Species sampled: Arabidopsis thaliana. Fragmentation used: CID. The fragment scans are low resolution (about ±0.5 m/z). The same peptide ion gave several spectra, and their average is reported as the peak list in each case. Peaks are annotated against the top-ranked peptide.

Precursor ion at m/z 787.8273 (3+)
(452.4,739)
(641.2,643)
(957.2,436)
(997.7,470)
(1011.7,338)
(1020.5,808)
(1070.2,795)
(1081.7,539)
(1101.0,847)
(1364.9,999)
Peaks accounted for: {"y7": 1081.7, "y10": 1364.9, "b1": 452.4, "b3": 997.7, "b6++": 641.2}
Plausible peptides:
1) (+304.21)-FLK(+304.21)PSVAGFLLQ(+0.98)K(+304.21) - high
Modifications: an iTRAQ 8-plex tag on the N-terminus, an iTRAQ 8-plex tag on K3, deamidation on Q12 and an iTRAQ 8-plex tag on K13; Chemical formula: C92[13C]21H185N24[15N]3O26; Backbone bonds with an ion: 3 of 12; Stretches of unproven order: L2-K3, P4-V6, A7-K13